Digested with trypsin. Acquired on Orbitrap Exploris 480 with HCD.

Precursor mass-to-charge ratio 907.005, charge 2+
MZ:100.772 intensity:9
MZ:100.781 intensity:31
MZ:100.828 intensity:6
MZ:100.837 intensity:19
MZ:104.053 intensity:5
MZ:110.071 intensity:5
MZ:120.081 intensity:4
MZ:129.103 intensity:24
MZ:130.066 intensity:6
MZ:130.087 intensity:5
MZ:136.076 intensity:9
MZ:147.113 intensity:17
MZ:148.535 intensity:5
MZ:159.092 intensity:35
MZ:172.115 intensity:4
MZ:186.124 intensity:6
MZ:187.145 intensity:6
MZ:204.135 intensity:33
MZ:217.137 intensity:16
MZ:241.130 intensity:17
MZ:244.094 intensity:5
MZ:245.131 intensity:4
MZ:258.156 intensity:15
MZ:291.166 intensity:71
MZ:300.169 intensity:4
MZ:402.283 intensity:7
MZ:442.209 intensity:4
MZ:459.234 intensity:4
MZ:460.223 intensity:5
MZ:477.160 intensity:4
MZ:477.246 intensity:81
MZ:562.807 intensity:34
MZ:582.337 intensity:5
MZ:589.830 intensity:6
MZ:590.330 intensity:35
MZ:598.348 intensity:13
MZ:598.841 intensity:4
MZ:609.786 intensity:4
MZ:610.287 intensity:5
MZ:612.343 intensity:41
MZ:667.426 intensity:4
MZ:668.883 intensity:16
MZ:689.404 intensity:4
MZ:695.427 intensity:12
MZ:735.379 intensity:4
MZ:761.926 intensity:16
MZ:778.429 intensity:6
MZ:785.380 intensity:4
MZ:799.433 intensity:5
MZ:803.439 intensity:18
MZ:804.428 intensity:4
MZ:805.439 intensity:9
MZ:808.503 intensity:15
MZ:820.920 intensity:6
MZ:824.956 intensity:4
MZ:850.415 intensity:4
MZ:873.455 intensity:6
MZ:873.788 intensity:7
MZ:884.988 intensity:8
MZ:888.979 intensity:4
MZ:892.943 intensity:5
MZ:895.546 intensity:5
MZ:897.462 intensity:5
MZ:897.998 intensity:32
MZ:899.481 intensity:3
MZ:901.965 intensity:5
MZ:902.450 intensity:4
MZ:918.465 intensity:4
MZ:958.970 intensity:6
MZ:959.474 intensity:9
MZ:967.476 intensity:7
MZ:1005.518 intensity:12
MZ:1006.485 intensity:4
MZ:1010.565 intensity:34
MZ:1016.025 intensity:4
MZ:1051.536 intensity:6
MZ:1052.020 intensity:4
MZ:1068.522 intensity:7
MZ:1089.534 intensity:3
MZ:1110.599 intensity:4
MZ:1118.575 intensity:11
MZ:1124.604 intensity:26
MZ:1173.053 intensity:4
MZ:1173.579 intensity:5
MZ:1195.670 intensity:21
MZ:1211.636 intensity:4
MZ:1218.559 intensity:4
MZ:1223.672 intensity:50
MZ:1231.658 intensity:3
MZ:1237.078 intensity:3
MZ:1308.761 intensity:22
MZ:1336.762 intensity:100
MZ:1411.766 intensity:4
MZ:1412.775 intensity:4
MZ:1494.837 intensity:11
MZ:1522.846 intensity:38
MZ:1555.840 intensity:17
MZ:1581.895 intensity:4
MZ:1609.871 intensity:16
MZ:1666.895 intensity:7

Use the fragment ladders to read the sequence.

At charge 2+, a precursor m/z of 907.005 gives a neutral mass of 1811.995 Da.

In the y series, reading runs from the C-terminus and begins at water plus a proton (19.018):
y1 147.113: +128.095 = K
y2 204.135: +57.022 = G
y3 291.166: +87.031 = S
y4 477.246: +186.080 = W
y5 590.330: +113.084 = L/I
y6 689.404: +99.074 = V
y7 803.439: +114.035 = N
y8 918.465: +115.026 = D
y10 1118.575: +200.110 = a gap, perhaps L/I + S, or T + V
y11 1231.658: +113.083 = L/I
y? 1555.840: +324.182 = residues not identified by this step
Delta (MH+ - last y): 257.16 = a gap, perhaps R + T

We read the b series from the N-terminus, starting from a proton (1.007):
b2 258.156: +257.149 = a gap, perhaps E + K, or R + T
b? 582.337: +324.181 = residues not identified by this step
b? 695.427: +113.090 = L/I
b? 808.503: +113.076 = L/I
b? 895.546: +87.043 = S
b? 1010.565: +115.019 = D
b? 1124.604: +114.039 = N
b? 1223.672: +99.068 = V
b? 1336.762: +113.090 = L/I
b? 1522.846: +186.084 = W
b? 1609.871: +87.025 = S
b? 1666.895: +57.024 = G
Last b ion to whole peptide (MH+, less water): 128.10 = K

Sequence with mass gaps: (257.149 Da)(324.181 Da)LLSDNVLWSGK. L stands for leucine or isoleucine, which have the same mass.

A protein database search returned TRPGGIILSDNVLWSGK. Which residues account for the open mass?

- TR: calculated 257.149, observed 257.149
- PGGI: calculated 324.180, observed 324.181
Its calculated mass is 1811.989 Da, and the precursor gives 1811.995.

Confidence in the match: 0.99
Marked peaks: 129.103 [y1-H2O]; 130.087 [y1-NH3]; 147.113 [y1]; 159.092 [imm(W)]; 186.124 [y2-H2O]; 204.135 [y2]; 241.130 [b2-NH3]; 258.156 [b2]; 291.166 [y3]; 300.169 [int LW]; 459.234 [y4-H2O]; 460.223 [y4-NH3]; 477.246 [y4]; 562.807 [b11++]; 582.337 [b6]; 590.330 [y5]; 612.343 [b12++]; 667.426 [a7]; 668.883 [b13++]; 689.404 [y6]; 695.427 [b7]; 761.926 [b14++]; 778.429 [y15++]; 803.439 [y7]; 805.439 [b15++]; 808.503 [b8]; 895.546 [b9]; 897.998 [precursor-H2O++]; 918.465 [y8]; 1010.565 [b10]; 1118.575 [y10]; 1124.604 [b11]; 1223.672 [b12]; 1231.658 [y11]; 1308.761 [a13]; 1336.762 [b13]; 1494.837 [a14]; 1522.846 [b14]; 1555.840 [y15]; 1609.871 [b15]; 1666.895 [b16]